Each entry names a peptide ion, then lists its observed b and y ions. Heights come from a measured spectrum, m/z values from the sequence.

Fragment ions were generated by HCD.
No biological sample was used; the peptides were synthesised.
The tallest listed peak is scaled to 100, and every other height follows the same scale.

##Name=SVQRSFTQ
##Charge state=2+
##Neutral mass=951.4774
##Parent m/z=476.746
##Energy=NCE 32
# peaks
865.453,2 y7+ / 806.416,26 b7+ / 766.384,100 y6+ / 705.368,27 b6+ / 638.326,22 y5+
558.299,13 b5+ / 471.267,10 b4+ / 315.166,1 b3+ / 248.124,26 y2+ / 187.108,15 b2+
147.076,49 y1+

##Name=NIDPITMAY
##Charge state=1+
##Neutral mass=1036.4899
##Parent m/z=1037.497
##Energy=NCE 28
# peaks
856.423,64 b8+ / 810.370,11 y7+ / 785.386,75 b7+ / 695.343,100 y6+ / 654.346,44 b6+
553.298,29 b5+ / 485.206,17 y4+ / 440.214,58 b4+ / 384.159,4 y3+ / 343.161,53 b3+
253.118,14 y2+ / 228.134,34 b2+ / 182.081,3 y1+

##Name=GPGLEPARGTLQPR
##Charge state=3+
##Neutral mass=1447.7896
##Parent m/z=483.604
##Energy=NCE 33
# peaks
696.391,1 y13++ / 671.383,3 y6+ / 647.865,100 y12++ / 619.354,16 y11++ / 562.812,28 y10++
498.291,45 y9++ / 325.187,1 b4+ / 272.172,2 y2+ / 212.103,8 b3+ / 175.119,1 y1+
155.081,10 b2+

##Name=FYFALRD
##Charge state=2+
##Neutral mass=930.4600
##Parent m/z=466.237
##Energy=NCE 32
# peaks
784.399,23 y6+ / 621.336,100 y5+ / 474.267,24 y4+ / 403.230,7 y3+ / 311.139,10 b2+
290.146,2 y2+